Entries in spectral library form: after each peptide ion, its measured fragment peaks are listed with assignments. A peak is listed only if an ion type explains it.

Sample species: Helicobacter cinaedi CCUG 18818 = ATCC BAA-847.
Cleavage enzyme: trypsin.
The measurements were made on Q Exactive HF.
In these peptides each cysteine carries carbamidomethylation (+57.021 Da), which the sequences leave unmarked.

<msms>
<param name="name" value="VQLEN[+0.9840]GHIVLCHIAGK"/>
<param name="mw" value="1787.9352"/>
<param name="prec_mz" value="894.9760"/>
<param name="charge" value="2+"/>
<moz>110.072 129.102 147.113 204.135 211.108 228.135 251.150 275.171 341.219 388.255 411.183 525.317 660.359 685.342 701.354 751.374 779.363 781.407 798.427 836.924 892.445 897.490 991.513 1010.568 1104.604 1204.651 1264.623 1319.680 1448.713 1561.820</moz>
<height>71 37 25 17 26 100 22 71 16 39 15 23 13 23 45 21 45 27 41 14 38 54 38 26 21 29 37 27 24 16</height>
<annotation>"Imm-H" "y1-H2O" "y1" "y2" "b2-NH3" "b2" "int. HI" "y3" "b3" "y4" "int. LCH" "y5" "y12^2+" "y6" "b12^2+" "a7" "b7" "y14^2+" "y7" "y15-NH3^2+" "b8" "y8" "b9" "y9" "b10" "y11" "b11" "y12" "y13" "y14"</annotation>
</msms>
Match confidence: very strong

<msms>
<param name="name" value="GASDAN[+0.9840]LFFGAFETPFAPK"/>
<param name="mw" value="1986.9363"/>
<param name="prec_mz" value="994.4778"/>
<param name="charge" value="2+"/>
<moz>101.071 120.081 129.066 129.102 147.113 187.071 201.124 203.067 216.098 226.155 229.118 244.166 245.129 256.093 274.104 276.135 313.115 315.203 316.167 331.125 376.189 378.168 384.151 389.131 417.215 423.204 499.177 559.324 602.277 612.261 630.274 660.374 759.334 789.414 936.481 1007.520 1064.542 1211.609 1358.679 1471.773 1586.787</moz>
<height>7 17 13 8 9 7 18 12 8 11 8 64 11 7 17 6 19 23 16 17 7 7 14 6 6 7 12 100 7 12 9 31 6 14 21 12 52 47 48 6 11</height>
<annotation>"a2" "Imm-F" "b2" "y1-H2O" "y1" "int. DA" "int. N[+0.9840]L-CO" "int. SD" "b3" "y2-H2O" "int. N[+0.9840]L" "y2" "int. PF" "int. ASD-H2O" "int. ASD" "int. FGA" "b4-H2O" "y3" "int. PFA" "b4" "int. N[+0.9840]LF" "int. FET" "b5-H2O" "int. SDAN[+0.9840]" "int. TPFA" "int. FFGA" "b6-H2O" "y5" "a7" "b7-H2O" "b7" "y6" "b8-H2O" "y7" "y8" "y9" "y10" "y11" "y12" "y13" "y14"</annotation>
</msms>
Match confidence: very strong